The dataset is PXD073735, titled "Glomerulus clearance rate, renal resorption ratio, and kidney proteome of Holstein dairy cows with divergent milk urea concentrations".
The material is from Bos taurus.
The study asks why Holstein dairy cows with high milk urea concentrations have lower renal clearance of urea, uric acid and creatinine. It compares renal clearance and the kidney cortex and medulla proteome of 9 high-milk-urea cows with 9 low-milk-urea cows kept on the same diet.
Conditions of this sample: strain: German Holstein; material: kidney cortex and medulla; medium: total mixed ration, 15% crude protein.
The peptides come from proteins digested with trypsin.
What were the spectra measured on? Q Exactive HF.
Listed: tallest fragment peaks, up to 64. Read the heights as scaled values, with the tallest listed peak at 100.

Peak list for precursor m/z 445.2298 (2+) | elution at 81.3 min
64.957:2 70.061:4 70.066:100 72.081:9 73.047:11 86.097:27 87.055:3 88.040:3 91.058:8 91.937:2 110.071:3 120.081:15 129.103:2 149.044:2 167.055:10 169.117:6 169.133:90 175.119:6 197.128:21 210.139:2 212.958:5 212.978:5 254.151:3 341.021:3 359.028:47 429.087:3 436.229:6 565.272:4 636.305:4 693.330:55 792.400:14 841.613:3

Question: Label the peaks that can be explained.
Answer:
m/z 175.119: y1 +R
m/z 436.229: y3 +NF
m/z 565.272: y4 +E
m/z 636.305: y5 +A
m/z 693.330: y6 +G
m/z 792.400: y7 +V
m/z 197.128: b2 +PV
m/z 254.151: b3 +G
m/z 169.133: a2
m/z 70.066: imm. P
m/z 72.081: imm. V
m/z 87.055: imm. N
m/z 120.081: imm. F

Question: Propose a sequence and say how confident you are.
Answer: PVGAENFR
Conf.: 0.99
Alternative assignments: none

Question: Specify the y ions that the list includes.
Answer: y1, y3, y4, y5, y6 and y7.

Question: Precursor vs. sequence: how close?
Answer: Theory gives m/z 445.2300; the error is then -0.4 ppm.

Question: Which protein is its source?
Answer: Alpha-enolase (ENO1, Q9XSJ4), residues 172 to 179.

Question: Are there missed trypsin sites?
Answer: No, none.